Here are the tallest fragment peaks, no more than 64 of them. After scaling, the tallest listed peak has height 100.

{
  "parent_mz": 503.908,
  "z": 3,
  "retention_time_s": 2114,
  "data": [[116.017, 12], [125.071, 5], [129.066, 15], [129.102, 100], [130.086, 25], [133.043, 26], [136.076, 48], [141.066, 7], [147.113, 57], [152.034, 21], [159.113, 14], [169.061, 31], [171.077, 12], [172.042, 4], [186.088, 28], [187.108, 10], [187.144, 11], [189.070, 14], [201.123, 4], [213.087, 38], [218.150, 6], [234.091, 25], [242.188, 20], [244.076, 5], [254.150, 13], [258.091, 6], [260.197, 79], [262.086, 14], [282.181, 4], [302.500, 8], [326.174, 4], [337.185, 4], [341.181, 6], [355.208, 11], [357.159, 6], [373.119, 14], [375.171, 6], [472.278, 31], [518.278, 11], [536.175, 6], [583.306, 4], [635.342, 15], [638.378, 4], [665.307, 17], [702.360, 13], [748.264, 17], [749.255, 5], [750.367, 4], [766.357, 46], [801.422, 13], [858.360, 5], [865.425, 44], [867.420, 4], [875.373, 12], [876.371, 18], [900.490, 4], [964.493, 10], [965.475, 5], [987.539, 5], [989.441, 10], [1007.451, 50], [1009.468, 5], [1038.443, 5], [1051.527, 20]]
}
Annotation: 129.102 [y1-H2O] | 130.086 [y1-NH3] | 133.043 [a1] | 136.076 [immonium Y] | 147.113 [y1] | 234.091 [a2] | 242.188 [y2-H2O] | 244.076 [b2-H2O] | 260.197 [y2] | 262.086 [b2] | 326.174 [int. PDI] | 357.159 [b3-H2O] | 373.119 [int. PC[Carbamidomethyl]D] | 375.171 [b3] | 472.278 [y4] | 635.342 [y5] | 748.264 [int. PC[Carbamidomethyl]DYPD] | 750.367 [y6] | 875.373 [b7] | 989.441 [y8-H2O] | 1007.451 [y8] | 1038.443 [b8]
Best candidate: C[Carbamidomethyl]TLKPC[Carbamidomethyl]DYPDIK (secure, 99%)
Mods: carbamidomethylation on C1 and carbamidomethylation on C6; Formula: C65H104N16O21S2; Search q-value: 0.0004; Protein: Complement factor H (CFH, P08603); Position in protein: 320-331; Protein's organism: Homo sapiens; Observed mass: 1508.702 Da
Another precursor seems to contribute: GQGTLSVVTM[Oxidation]YHAK, charge 3, m/z 503.26; its peaks: 186.088 [b2] | 218.150 [y2] | 355.208 [y3] | 665.307 [y5] | 766.357 [y6] | 865.425 [y7] | 964.493 [y8] | 1051.527 [y9]

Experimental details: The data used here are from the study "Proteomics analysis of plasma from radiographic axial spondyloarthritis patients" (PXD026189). The specimen is from Homo sapiens. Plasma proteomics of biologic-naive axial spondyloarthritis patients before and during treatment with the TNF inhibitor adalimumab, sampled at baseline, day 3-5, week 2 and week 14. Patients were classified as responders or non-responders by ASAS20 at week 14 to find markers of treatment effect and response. The sample: material: depleted plasma; time: baseline; treatment: none (pre-treatment); clinical group: axial spondyloarthritis, responder. Proteins were proteolysed with trypsin. Instrument used: Q Exactive HF.